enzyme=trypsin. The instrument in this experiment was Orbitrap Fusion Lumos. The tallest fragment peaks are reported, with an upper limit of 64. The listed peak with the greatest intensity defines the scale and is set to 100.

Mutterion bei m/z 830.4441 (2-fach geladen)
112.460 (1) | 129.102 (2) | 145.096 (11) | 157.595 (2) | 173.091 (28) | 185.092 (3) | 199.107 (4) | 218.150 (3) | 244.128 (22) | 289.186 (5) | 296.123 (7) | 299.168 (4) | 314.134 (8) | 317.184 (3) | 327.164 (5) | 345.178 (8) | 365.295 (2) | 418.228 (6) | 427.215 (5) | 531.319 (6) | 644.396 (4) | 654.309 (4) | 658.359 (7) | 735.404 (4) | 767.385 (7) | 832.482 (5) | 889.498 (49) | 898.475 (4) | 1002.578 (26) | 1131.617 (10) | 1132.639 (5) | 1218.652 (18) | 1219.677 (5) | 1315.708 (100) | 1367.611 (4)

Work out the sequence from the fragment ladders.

The uncharged mass of the precursor at m/z 830.4441 (2+) is 1658.874 Da.

The y ladder begins at 19.018 (water plus a proton) and is read from the C-terminus:
y2 218.150: +199.132 = perhaps A + K (order unknown)
y3 289.186: +71.036 = A
y4 418.228: +129.042 = E
y5 531.319: +113.091 = L/I
y6 644.396: +113.077 = L/I
y8 832.482: +188.086 = perhaps S + T (order unknown)
y9 889.498: +57.016 = G
y10 1002.578: +113.080 = L/I
y11 1131.617: +129.039 = E
y12 1218.652: +87.035 = S
y13 1315.708: +97.056 = P
From the last y ion to the intact peptide (MH+): 344.17 = a gap that this step does not resolve

The b series is read from the N-terminus and starts from a proton (1.007):
b2 173.091: +172.084 = perhaps A + T (order unknown)
b3 244.128: +71.037 = A
b4 345.178: +101.050 = T

That gives [172.084]ATPSELG[188.086]LLEA[199.132]; these steps do not settle the rest. L is written for L/I.

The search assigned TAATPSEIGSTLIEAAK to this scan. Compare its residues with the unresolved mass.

TA weighs 172.085, for the gap of 172.084.
ST weighs 188.080, for the gap of 188.086.
AK weighs 199.132, for the gap of 199.132.
The whole peptide comes to 1658.873 Da, against 1658.874 measured.

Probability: 0.99
Peak annotations:
| m/z | ion |
|---|---|
| 129.102 | y1-H2O |
| 145.096 | a2 |
| 173.091 | b2 |
| 185.092 | internal PS |
| 199.107 | internal TP |
| 218.150 | y2 |
| 244.128 | b3 |
| 289.186 | y3 |
| 296.123 | internal PSE-H2O |
| 314.134 | internal PSE |
| 317.184 | a4 |
| 327.164 | b4-H2O |
| 345.178 | b4 |
| 418.228 | y4 |
| 427.215 | internal PSEI |
| 531.319 | y5 |
| 644.396 | y6 |
| 658.359 | y13++ |
| 832.482 | y8 |
| 889.498 | y9 |
| 1002.578 | y10 |
| 1131.617 | y11 |
| 1218.652 | y12 |
| 1315.708 | y13 |